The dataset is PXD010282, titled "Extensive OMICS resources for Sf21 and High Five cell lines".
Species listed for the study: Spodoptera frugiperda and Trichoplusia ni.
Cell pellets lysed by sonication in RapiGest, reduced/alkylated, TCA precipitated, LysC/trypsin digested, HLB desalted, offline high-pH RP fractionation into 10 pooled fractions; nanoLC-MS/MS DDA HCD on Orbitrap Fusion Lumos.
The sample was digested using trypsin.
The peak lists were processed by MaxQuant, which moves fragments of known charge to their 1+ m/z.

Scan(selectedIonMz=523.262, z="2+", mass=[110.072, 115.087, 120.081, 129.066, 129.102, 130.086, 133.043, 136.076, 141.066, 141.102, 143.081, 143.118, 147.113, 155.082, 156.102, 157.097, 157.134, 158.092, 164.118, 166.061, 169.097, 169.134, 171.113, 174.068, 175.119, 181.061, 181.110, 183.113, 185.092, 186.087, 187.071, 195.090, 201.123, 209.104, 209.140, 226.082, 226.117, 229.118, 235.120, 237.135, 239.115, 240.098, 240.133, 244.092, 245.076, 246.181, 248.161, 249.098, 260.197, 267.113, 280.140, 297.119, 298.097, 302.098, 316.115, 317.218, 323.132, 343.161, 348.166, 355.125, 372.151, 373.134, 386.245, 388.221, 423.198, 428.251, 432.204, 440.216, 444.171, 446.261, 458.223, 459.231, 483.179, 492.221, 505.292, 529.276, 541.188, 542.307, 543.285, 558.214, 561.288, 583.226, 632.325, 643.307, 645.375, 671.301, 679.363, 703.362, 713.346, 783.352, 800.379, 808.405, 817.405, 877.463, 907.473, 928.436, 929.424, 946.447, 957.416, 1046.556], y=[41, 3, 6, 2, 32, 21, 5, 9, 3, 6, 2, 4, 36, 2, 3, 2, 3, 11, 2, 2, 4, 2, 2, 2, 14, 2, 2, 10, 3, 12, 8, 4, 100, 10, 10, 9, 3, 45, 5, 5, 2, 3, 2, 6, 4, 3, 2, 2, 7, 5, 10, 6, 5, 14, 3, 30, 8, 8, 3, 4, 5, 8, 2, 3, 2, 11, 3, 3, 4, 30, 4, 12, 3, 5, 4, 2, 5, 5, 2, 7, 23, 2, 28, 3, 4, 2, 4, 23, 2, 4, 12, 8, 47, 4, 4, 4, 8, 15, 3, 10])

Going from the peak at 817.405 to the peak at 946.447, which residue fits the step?
They sit 129.042 apart, and that matches glutamate (E) (residue mass 129.043).

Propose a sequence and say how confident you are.
VENAADEGIK
Confidence: confident, 99%

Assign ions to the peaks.
int(AA-CO) 115.087; y(1)-H2O 129.102; y(1)-NH3 130.086; int(AA) 143.081; int(GI-CO) 143.118; y(1) 147.113; int(NA-CO) 158.092; int(GI) 171.113; int(NA) 186.087; int(AD) 187.071; a(2) 201.123; int(EN-H2O) 226.082; b(2) 229.118; int(EN) 244.092; int(DE) 245.076; y(2) 260.197; int(DEG) 302.098; int(ADE) 316.115; y(3) 317.218; b(3) 343.161; int(NAAD) 372.151; int(ADEG) 373.134; y(4)-H2O 428.251; y(4) 446.261; y(5) 561.288; y(6) 632.325; y(7) 703.362; y(8)-NH3 800.379; y(8) 817.405; y(9)-H2O 928.436; y(9)-NH3 929.424; y(9) 946.447

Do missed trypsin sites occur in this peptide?
None were missed.